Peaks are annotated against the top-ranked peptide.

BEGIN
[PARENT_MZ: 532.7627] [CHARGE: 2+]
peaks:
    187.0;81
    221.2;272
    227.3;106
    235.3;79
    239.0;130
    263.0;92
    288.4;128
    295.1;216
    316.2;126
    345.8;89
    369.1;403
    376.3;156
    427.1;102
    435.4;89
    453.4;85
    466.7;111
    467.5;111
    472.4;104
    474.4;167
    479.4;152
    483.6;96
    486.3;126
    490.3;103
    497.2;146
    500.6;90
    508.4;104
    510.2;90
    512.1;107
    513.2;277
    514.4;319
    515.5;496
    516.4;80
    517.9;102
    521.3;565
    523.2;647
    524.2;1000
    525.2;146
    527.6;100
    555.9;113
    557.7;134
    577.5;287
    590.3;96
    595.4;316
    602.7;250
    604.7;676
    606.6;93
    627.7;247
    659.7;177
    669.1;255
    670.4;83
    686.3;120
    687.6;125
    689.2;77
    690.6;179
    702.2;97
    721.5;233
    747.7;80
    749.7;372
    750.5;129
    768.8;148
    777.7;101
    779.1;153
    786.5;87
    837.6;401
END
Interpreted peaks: 474.4 y3, 602.7 y4, 749.7 y5, 316.2 b3, 777.7 b6, 288.4 y2 or a3, 524.2 precursor-H2O++, 750.5 y5 M+1
Suggested sequence: DAEFQWIR
Confidence: fairly high
Mods: none
Molecular formula: C49H69N13O14
Calculated mass: 1063.5087 Da
Mass error: +2.0 ppm
Matched intensity: 18%
Cleavages seen: 4 of 7
Precursor neutral mass: 1063.511 Da

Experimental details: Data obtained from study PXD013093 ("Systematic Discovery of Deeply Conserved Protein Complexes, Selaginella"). Species of origin: Selaginella moellendorffii. Recorded for this sample: run type: fraction series; material: green tissue; extract: native protein extract, size exclusion chromatography; fraction: SEC fraction 03. Proteins were cut into peptides with trypsin. MS instrument: Orbitrap Fusion Lumos. MS2 resolution: low (0.5 m/z tolerance).